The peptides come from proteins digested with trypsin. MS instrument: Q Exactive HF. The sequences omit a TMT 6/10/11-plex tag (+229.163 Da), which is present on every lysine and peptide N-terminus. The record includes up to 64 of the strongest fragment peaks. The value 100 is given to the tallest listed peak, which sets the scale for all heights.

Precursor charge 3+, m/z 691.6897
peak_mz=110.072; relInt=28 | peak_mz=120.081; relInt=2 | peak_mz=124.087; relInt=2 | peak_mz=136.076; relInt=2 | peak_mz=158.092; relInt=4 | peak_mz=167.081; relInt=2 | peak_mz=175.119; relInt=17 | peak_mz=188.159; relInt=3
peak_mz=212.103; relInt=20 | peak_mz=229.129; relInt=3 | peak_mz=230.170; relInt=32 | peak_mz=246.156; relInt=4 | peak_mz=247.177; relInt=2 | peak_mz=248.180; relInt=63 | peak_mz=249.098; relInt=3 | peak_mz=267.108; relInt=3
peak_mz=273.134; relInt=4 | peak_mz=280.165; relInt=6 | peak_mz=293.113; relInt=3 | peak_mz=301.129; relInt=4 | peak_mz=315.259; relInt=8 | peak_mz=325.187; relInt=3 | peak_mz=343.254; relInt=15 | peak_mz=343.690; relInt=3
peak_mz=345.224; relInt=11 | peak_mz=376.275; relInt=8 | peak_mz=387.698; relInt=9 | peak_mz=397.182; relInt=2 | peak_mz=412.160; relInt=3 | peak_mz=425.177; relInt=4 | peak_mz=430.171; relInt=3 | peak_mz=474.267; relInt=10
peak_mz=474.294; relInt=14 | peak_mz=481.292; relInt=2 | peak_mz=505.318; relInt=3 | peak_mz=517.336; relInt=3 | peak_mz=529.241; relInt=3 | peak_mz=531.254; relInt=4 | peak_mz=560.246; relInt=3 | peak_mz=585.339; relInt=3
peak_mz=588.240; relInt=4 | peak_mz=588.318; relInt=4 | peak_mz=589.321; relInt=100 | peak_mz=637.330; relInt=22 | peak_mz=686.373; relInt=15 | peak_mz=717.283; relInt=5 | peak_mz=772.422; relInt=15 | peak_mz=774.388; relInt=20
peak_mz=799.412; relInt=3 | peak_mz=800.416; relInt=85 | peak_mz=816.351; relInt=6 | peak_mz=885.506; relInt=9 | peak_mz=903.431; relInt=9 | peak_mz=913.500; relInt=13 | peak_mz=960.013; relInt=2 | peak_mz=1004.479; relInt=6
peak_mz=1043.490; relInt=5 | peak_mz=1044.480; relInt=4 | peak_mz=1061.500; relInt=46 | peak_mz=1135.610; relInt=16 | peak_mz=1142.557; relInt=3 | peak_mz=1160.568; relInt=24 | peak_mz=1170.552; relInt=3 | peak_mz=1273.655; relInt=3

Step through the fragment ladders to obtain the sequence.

The precursor has m/z 691.6897 and charge 3+, which gives a neutral mass of 2072.047 Da.

The y series is read from the C-terminus and starts from water plus a proton (19.018):
y1 175.119: +156.101 = R
y2 246.156: +71.037 = A
y3 345.224: +99.068 = V
y4 474.267: +129.043 = E
y5 637.330: +163.063 = Y
y6 774.388: +137.058 = H
y7 903.431: +129.043 = E
y8 1004.479: +101.048 = T
y9 1061.500: +57.021 = G
y10 1160.568: +99.068 = V
y11 1273.655: +113.087 = L/I
Last y -> MH+ (whole peptide): 799.40 = a gap of unknown composition

b series, reading in from the N-terminus, initial value a proton (1.007):
b1 343.254: +342.247 = L/I with the terminal +229.16
b2 474.294: +131.040 = M
b3 589.321: +115.027 = D
b4 686.373: +97.052 = P
b5 800.416: +114.043 = N
b6 913.500: +113.084 = L/I

Record: peptide IMDPNIVGTEHYEVAR, matched; mass 2072.056 Da, calculated. The mass differences alone cannot distinguish L from I.

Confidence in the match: almost certain, 99%
Assigned peaks: 110.072 Imm-H; 136.076 Imm-Y; 158.092 y1-NH3; 175.119 y1; 212.103 int. PN; 229.129 y2-NH3; 230.170 intact tag; 246.156 y2; 249.098 int. EH-H2O; 267.108 int. EH; 273.134 int. HY-CO; 293.113 int. YE; 301.129 int. HY; 315.259 a1; 325.187 int. PNI; 343.254 b1; 345.224 y3; 387.698 y6++; 412.160 int. EHY-H2O; 425.177 int. GTEH; 430.171 int. EHY; 474.267 y4; 474.294 b2; 529.241 int. HYEV; 531.254 y9++; 589.321 b3; 637.330 y5; 686.373 b4; 772.422 a5; 774.388 y6; 800.416 b5; 885.506 a6; 903.431 y7; 913.500 b6; 1004.479 y8; 1043.490 y9-H2O; 1044.480 y9-NH3; 1061.500 y9; 1142.557 y10-H2O; 1160.568 y10; 1273.655 y11